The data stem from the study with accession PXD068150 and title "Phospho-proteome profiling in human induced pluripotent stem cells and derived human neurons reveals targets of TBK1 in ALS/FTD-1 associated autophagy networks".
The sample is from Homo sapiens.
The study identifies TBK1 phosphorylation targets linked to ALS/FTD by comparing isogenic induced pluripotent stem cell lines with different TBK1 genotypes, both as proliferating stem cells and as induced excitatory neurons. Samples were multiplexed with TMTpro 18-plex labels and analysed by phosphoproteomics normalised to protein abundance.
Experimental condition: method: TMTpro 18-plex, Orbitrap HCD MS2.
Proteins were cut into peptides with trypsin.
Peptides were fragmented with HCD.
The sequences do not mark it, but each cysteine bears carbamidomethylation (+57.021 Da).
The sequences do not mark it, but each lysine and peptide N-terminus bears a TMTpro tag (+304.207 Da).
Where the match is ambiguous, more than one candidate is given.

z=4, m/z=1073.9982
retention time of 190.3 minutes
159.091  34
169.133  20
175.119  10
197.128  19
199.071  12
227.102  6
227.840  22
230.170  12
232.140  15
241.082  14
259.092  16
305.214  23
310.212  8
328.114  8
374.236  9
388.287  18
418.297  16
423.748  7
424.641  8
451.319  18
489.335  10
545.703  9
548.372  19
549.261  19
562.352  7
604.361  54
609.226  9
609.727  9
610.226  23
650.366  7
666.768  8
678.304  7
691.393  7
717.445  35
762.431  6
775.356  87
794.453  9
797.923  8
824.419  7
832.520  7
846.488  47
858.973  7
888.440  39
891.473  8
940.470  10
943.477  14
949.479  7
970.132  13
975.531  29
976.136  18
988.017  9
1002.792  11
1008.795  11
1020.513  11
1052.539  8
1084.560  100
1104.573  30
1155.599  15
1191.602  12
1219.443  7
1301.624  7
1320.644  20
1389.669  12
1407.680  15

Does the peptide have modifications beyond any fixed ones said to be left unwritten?
Yes (phosphorylation on S14).

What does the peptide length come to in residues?
32 amino acid residues.

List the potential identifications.
LADLEEESESWDNS[Phospho]EAEEEEKAPVLPESTEGR
Est. probability: 95%

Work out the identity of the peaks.
159.091: immonium W
169.133: internal-PV-CO
175.119: y1
197.128: internal-PV
227.102: internal-PE
232.140: y2
241.082: internal-EE-H2O
259.092: internal-EE
305.214: whole tag
310.212: internal-PVL
418.297: b1
489.335: b2
549.261: y5
562.352: internal-EK
604.361: b3
678.304: y6
691.393: internal-EEK
717.445: b4
762.431: internal-EEKA
775.356: y7
794.453: y12²⁺
846.488: b5
858.973: y13²⁺
888.440: y8
975.531: b6
988.017: y15²⁺
1052.539: y16²⁺
1084.560: y10
1104.573: b7
1155.599: y11
1191.602: b8
1301.624: y21-H3PO4²⁺
1320.644: b9
1389.669: b10-H2O
1407.680: b10